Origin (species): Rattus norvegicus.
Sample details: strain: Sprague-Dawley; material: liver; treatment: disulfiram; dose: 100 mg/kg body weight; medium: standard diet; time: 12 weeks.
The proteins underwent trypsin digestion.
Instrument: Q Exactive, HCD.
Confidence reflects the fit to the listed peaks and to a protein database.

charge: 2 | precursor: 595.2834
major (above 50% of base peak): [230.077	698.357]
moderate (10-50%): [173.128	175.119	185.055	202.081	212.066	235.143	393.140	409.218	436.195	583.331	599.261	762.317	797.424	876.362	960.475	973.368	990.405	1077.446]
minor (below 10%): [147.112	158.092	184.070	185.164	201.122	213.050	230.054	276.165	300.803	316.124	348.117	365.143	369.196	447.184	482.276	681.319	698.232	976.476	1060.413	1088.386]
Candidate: DNYVN[Deamidated]TIGHR
Conf.: 99%
Modifications: deamidation on N5 | Formula: C50H76N16O18 | Calculated mass: 1188.5524 Da | Bond coverage: 7 of 9 | Protein's organism: Rattus norvegicus | Observed mass: 1188.552 Da
Interpreted peaks:
- y1+, 175.12
- y3+, 369.20
- y4+, 482.28
- y5+, 583.33
- y6+, 698.36
- y7+, 797.42
- y8+, 960.48
- b2+, 230.08
- b3+, 393.14
- y1-NH3+, 158.09
- y6-NH3+, 681.32
- b2-H2O+, 212.07
- b2-NH3+, 213.05
- a2+, 202.08
- a3+, 365.14
- int. TIGH, 409.22